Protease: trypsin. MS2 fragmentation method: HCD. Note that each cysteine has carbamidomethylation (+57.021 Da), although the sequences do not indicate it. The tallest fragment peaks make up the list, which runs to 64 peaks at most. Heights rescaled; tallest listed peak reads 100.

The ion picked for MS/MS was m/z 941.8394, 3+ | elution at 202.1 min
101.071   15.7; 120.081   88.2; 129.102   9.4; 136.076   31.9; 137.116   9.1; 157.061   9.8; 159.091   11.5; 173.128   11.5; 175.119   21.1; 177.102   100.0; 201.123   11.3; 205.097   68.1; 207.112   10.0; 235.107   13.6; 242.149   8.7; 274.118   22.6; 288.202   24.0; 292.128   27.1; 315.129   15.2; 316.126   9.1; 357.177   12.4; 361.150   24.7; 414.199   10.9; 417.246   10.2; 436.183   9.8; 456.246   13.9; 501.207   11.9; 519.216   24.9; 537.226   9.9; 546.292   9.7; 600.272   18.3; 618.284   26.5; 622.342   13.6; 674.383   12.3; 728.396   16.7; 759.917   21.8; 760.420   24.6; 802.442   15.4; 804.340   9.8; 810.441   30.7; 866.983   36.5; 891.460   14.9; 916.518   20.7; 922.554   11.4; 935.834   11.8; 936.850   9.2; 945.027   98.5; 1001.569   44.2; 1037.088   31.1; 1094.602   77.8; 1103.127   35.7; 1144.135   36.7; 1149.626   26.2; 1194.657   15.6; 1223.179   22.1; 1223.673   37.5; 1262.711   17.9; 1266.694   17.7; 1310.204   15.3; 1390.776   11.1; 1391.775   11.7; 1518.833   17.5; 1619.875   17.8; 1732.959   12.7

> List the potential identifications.
GFSSGTVDALGVLTGAQLFSLQKEELR 0.99

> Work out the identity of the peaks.
175.119,y1
288.202,y2
417.246,y3
546.292,y4
674.383,y5
802.442,y6
1149.626,y9
1262.711,y10
1390.776,y11
1518.833,y13
759.917,y13^2+
1619.875,y14
810.441,y14^2+
1732.959,y15
866.983,y15^2+
916.518,y16^2+
945.027,y17^2+
1001.569,y18^2+
1037.088,y19^2+
1094.602,y20^2+
1144.135,y21^2+
1194.657,y22^2+
1223.179,y23^2+
1266.694,y24^2+
1310.204,y25^2+
205.097,b2
292.128,b3
436.183,b5
537.226,b6
274.118,b3-H2O
361.150,b4-H2O
519.216,b6-H2O
618.284,b7-H2O
177.102,a2
935.834,precursor-H2O^3+
173.128,int TV-CO
201.123,int TV
207.112,int FS-CO
235.107,int FS
242.149,int QL
357.177,int DALG
101.071,immonium Q
120.081,immonium F
760.420,y13^2+ isotope
1223.673,y23^2+ isotope
1391.775,y11 isotope

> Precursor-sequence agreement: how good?
The m/z should be 941.8344 in theory, so the error is +5.3 ppm.

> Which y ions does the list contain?
y1, y2, y3, y4, y5, y6, y9, y10, y11, y13, y14, y15, y16, y17, y18, y19, y20, y21, y22, y23, y24 and y25.

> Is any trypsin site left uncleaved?
The sequence shows 1: after K23.

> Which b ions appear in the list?
b2, b3, b5 and b6.